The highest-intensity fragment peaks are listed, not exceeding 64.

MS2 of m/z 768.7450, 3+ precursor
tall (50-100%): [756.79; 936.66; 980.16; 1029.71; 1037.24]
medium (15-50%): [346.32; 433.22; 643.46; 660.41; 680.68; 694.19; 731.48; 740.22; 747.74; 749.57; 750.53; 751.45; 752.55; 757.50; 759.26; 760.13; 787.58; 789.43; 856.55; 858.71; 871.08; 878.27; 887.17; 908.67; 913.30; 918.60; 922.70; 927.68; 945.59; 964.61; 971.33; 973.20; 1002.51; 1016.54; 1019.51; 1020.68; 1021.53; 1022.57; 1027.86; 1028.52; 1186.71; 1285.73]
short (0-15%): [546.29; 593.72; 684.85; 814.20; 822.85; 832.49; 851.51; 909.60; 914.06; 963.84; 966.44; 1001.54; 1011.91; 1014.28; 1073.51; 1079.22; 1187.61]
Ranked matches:
1. VFLTAAQTLAGLVTEENLSNGR (0.99)
Mods: none
Calculated monoisotopic mass: 2303.2121 Da
Precursor mass error: +0.5 ppm
Matched intensity: 60%
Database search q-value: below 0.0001
Precursor neutral mass: 2303.213 Da
Stretches of unproven order: V1-F2, G11-L12, G21-R22
Matched peaks: 936.66: b18++; 1037.24: b20++; 1029.71: y20++; 980.16: b19++; 1020.68: y20-H2O++; 973.20: y19++; 789.43: y7+; 433.22: y4+; 1019.51: y9+; 787.58: y15++; 918.60: y8+; 731.48: b7+; 660.41: y6+; 927.68: b18-H2O++ or b9-H2O+; 887.17: y17++; 1016.54: b10+; 643.46: b13++; 1186.71: b12+; 346.32: y3+; 749.57: b15-H2O++; 1002.51: y9-NH3+; 1285.73: b13+; 945.59: b9+; 922.70: y18++; 871.08: b17-H2O++; 680.68: y13++; 694.19: b14++; 851.51: y16++; 546.29: y5+; 832.49: b8+; 814.20: b16-H2O++; 1001.54: y9-H2O+; 1187.61: b12+ iso1

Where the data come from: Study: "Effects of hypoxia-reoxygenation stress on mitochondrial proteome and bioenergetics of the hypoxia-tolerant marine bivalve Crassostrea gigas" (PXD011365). The sample analysed here came from Magallana gigas. The peptides result from digestion with trypsin. Fragment masses are of low resolution, good to about 0.5 m/z.